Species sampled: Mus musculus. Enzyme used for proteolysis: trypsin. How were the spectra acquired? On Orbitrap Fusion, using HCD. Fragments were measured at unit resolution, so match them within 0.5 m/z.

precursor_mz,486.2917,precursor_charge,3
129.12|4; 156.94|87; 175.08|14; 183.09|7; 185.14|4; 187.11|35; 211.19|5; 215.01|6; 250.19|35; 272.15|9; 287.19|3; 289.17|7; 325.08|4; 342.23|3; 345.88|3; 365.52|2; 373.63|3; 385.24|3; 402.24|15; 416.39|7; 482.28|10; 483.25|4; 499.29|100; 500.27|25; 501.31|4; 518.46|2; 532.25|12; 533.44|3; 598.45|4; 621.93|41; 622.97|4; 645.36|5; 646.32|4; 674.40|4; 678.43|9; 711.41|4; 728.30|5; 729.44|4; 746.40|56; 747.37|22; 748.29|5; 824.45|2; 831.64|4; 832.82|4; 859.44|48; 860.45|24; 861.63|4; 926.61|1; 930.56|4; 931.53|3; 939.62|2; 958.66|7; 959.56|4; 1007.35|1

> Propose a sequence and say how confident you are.
TLFRLDLVPINR
Estimated confidence: 0.99

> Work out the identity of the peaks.
175.08 is y1, 187.11 is a2, 215.01 is b2, 250.19 is y4 2+, 272.15 is y2-NH3, 289.17 is y2, 373.63 is b6 2+, 385.24 is y3-NH3, 402.24 is y3, 482.28 is y4-NH3, 483.25 is y4-NH3 isotope, 499.29 is y4, 598.45 is y5, 621.93 is y10 2+, 678.43 is y11 2+, 711.41 is y6, 746.40 is b6, 747.37 is b6 isotope, 859.44 is b7, 860.45 is b7 isotope, 939.62 is y8, 958.66 is b8, 959.56 is b8 isotope

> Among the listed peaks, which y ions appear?
y1, y2, y3, y4, y5, y6, y8, y10 and y11.